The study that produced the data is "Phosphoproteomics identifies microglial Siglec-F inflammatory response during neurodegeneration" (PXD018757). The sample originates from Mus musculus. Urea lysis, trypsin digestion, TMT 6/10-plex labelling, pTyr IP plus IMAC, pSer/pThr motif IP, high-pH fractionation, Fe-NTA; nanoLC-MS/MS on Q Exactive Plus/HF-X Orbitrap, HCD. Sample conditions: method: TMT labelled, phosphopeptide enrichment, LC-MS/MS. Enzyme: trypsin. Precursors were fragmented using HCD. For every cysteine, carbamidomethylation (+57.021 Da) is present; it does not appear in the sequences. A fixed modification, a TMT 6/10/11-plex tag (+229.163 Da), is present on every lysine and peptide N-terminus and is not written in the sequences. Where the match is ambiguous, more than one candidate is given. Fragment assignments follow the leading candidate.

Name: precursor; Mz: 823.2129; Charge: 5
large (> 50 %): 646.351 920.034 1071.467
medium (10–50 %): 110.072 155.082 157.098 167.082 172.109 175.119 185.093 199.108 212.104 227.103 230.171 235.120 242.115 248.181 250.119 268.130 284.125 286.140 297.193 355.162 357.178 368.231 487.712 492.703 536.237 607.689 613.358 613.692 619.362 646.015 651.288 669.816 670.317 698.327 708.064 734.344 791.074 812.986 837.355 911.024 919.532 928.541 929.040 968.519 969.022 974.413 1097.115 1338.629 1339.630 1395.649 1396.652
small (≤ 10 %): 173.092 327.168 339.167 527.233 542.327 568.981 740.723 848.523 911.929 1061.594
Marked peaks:
175.119	y1
651.288	y6
837.355	y8
974.413	y9
487.712	y9++
1071.467	y10
536.237	y10++
1338.629	y13
669.816	y13++
1395.649	y14
698.327	y14++
911.929	y19++
968.519	b13++
646.015	b13+++
527.233	y10-H2O++
919.532	b13-H3PO4++
212.104	internal GPG
242.115	internal GPS
268.130	internal PST-H2O
284.125	internal PEG
286.140	internal PST
355.162	internal PEGA
357.178	internal APST
110.072	H immonium
230.171	intact tag
646.351	b13+++ 13C
670.317	y13++ 13C
920.034	b13-H3PO4++ 13C
969.022	b13++ 13C
1339.630	y13 13C
1396.652	y14 13C
Peptide matches:
1. QRSLEKGPSLS[Phospho]VDPEGAPSTAAGPGLPHGEGSTACR, very low
2. QRSLEKGPS[Phospho]LSVDPEGAPSTAAGPGLPHGEGSTACR, very low
3. QRS[Phospho]LEKGPSLSVDPEGAPSTAAGPGLPHGEGSTACR, very low
Same sequence; the site is what is uncertain.
Species: Mus musculus | Measured neutral mass: 4111.028 Da